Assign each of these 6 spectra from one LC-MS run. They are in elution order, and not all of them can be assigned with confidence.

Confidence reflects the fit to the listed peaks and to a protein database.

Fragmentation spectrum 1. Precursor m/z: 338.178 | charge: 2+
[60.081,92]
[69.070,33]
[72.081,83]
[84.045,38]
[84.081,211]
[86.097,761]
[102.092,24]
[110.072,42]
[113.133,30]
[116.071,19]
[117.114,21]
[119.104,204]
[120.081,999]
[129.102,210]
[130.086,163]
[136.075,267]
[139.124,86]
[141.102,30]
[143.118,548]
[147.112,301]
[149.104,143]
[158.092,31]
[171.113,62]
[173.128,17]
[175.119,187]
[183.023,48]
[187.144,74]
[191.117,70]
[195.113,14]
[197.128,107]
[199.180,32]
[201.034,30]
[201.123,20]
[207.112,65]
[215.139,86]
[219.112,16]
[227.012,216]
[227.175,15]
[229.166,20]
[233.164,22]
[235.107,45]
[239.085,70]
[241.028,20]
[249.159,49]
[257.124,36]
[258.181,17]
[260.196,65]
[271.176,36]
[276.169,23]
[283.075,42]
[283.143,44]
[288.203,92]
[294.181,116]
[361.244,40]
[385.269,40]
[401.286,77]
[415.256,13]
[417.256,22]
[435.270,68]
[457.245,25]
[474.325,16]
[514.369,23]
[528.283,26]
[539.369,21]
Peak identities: no ion series assigned
Sequences that fit: unidentified

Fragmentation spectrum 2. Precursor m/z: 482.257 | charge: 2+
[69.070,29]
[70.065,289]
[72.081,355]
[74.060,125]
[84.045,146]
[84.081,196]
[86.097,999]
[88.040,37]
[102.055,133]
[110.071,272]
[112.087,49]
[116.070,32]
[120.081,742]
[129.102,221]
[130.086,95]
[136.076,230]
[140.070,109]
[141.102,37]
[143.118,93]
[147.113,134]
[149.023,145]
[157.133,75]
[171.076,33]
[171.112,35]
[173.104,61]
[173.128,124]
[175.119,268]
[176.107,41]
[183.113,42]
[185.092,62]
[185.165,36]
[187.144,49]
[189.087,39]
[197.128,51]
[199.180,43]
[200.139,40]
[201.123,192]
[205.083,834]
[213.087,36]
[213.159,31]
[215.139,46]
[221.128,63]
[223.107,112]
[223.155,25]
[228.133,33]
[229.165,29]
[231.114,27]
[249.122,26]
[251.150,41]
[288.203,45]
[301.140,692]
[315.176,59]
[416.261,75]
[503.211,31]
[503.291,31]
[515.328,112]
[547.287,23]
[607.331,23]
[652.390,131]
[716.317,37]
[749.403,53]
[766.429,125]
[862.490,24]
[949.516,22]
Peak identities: no ion series assigned
Sequences that fit: unknown

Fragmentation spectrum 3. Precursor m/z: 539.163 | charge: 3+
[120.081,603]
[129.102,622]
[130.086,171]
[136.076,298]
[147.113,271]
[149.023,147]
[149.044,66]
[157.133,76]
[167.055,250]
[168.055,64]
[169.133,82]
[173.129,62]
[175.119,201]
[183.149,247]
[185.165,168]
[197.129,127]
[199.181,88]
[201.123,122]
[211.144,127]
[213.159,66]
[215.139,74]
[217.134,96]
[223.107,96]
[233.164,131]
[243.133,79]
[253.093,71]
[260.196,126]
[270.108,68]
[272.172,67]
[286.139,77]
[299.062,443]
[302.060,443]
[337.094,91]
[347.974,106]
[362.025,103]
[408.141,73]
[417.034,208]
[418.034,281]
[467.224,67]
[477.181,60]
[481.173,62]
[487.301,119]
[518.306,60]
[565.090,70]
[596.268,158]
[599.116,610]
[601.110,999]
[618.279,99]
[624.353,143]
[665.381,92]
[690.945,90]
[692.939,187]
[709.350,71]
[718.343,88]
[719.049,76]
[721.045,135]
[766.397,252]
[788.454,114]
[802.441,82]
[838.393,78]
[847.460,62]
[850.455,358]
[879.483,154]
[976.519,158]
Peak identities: no ion series assigned
Sequences that fit: unknown

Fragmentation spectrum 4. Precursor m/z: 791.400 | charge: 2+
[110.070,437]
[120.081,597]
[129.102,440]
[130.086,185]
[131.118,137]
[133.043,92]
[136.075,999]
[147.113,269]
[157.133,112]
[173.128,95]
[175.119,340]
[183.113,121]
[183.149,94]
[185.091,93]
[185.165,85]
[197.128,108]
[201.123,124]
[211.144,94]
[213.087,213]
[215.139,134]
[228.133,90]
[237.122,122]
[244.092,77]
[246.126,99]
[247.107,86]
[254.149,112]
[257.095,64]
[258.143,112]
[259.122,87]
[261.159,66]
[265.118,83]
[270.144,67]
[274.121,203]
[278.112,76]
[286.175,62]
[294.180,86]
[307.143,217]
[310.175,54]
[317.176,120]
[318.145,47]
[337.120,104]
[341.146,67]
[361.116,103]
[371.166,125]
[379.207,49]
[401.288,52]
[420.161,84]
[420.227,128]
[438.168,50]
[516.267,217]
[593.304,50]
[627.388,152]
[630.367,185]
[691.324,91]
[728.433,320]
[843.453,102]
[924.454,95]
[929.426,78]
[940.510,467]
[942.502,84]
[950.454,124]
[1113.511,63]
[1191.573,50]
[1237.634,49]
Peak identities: 147.113 y1 +K | 244.092 b2 +NE | 1191.573 b11 | 129.102 y1-H2O | 130.086 y1-NH3 | 110.070 imm. H
Sequences that fit:
* NELPEEVSGVHIMK, less likely

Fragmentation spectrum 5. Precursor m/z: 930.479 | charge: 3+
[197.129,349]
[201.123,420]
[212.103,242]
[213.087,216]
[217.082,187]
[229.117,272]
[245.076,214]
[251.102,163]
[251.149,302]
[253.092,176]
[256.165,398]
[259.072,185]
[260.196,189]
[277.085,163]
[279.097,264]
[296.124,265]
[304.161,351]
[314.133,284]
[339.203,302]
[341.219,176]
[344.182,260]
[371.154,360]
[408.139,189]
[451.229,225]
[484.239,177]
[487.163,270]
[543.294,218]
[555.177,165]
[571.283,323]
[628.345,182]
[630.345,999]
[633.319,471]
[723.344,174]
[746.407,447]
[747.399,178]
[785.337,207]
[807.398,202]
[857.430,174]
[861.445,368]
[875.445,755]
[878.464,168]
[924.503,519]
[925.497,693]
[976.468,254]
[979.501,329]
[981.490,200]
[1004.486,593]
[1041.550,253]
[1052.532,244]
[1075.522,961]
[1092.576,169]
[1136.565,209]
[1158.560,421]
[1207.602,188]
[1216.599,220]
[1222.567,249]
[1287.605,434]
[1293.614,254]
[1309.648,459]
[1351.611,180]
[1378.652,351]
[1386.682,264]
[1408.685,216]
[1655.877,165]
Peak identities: no ion series assigned
Sequences that fit: unidentified

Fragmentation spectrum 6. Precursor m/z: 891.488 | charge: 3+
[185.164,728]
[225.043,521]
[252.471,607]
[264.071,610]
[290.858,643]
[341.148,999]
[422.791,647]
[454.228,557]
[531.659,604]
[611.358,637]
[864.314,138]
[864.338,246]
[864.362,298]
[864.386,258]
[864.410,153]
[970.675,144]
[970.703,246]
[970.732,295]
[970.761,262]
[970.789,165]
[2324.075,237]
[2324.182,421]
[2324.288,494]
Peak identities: no ion series assigned
Sequences that fit: no reliable match

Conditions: In terms of species, the sample is from Schistosoma mansoni. Digestion was done with trypsin.